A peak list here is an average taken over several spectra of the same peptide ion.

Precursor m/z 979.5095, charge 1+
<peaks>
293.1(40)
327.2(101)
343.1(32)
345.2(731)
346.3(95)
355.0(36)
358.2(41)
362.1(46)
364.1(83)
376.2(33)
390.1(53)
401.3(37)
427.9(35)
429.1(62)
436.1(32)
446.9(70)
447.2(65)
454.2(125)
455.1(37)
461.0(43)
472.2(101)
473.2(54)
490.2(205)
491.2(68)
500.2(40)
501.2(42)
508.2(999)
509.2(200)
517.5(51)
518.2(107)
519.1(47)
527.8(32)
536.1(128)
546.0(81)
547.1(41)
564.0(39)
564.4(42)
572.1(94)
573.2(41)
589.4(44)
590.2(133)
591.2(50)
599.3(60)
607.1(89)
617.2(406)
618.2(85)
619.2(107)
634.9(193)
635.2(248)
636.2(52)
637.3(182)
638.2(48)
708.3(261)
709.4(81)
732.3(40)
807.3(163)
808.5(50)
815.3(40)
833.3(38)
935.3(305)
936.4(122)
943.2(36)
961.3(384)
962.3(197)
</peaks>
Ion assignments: y3 +PTK 345.2, y4 +Y 508.2, y5 +E 637.3, y6 +A 708.3, y7 +V 807.3, b5 472.2, b6 +Y 635.2, y3-H2O 327.2, y4-H2O 490.2, y5-H2O 619.2, b5-H2O 454.2, b6-H2O 617.2, b8-H2O 815.3, prec-H2O 961.3, b5-H2O iso1 455.1, y4-H2O iso1 491.2, y4 iso1 509.2, b6-H2O iso1 618.2, b6 iso1 636.2, y5 iso1 638.2, y6 iso1 709.4
Best candidate: TAVAEYPTK - very high, 99%
Mods: none
Formula: C44H70N10O15
Calculated mass: 978.5022 Da
Matched intensity: 61%
Cleavages seen: 5 of 8
Protein match: DNA gyrase subunit A (gyrA, P0AES4)
Taxon: Escherichia coli
Order not fixed by the main ion series: T1-A2, P7-K9

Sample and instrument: Source species: Escherichia coli. Peptides were fragmented with CID. Fragment masses are of low resolution, good to about 0.5 m/z.